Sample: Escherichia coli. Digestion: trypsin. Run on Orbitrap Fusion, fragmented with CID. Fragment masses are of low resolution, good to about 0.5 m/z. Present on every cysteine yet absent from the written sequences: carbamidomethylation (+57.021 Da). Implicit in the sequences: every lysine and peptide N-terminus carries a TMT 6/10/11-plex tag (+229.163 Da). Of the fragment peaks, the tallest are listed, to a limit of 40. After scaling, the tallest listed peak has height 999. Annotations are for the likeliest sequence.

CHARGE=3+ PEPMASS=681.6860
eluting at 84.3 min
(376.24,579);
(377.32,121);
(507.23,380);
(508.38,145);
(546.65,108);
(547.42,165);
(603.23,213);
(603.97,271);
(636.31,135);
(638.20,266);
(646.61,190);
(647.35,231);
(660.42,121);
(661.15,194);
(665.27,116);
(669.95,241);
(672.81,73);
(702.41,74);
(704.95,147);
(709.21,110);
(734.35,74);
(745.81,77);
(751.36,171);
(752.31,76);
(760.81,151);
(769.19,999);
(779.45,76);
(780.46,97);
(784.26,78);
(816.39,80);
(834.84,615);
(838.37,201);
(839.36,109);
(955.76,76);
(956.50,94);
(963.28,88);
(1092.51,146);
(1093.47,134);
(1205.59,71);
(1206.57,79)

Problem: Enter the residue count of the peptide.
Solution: It has 13 residues.

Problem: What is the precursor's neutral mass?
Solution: Mass (neutral) 2042.036 Da, computed as (m/z − 1.00728) × 3.

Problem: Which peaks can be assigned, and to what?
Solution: y1+ +K 376.24, y2+ +M 507.23, y3+ +E 636.31, y4+ +D 751.36, y5+ +S 838.37, b4+ 702.41, b5+ +N 816.39, b7+ +FE 1092.51, b7++ 546.65, b8+ +L 1205.59, b8++ 603.23, b11++ +SDE 769.19, b12++ +M 834.84, y4-NH3+ 734.35, y1+ iso1 377.32, y2+ iso1 508.38, y4+ iso1 752.31, y5+ iso1 839.36

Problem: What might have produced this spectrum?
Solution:
1) NLNMNFELSDEMK - almost certain, 99%

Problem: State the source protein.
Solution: Glutamate/aspartate import solute-binding protein (gltI, P37902), residues 278 to 290.